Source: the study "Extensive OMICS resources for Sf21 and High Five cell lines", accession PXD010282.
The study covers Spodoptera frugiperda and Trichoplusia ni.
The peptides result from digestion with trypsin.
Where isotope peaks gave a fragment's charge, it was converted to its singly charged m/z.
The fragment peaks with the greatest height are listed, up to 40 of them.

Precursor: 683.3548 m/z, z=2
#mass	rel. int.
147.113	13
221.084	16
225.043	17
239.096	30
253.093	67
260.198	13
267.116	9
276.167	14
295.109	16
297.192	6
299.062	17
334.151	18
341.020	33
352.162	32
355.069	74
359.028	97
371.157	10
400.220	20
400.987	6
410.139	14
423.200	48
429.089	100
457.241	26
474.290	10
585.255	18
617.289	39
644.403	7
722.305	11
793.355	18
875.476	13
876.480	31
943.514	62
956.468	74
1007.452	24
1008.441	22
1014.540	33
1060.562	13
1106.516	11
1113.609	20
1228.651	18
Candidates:
1. HDVAPSDAVDVLK (99%)
Error: +1.1 ppm
Intensity explained: 39%
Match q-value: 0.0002
Protein match: Interaptin-like (LOC113497557, A0A7E5VX85)
Residues: 1227-1239
Residues whose order the peaks leave open: P5-D7
Fragment annotation:
- 147.113: y1
- 253.093: b2
- 260.198: y2
- 334.151: b3-H2O
- 352.162: b3
- 371.157: int APSD
- 423.200: b4
- 474.290: y4
- 585.255: int PSDAVD
- 644.403: y6
- 722.305: b7
- 793.355: b8
- 943.514: y9
- 1007.452: b10
- 1014.540: y10
- 1106.516: b11
- 1113.609: y11
- 1228.651: y12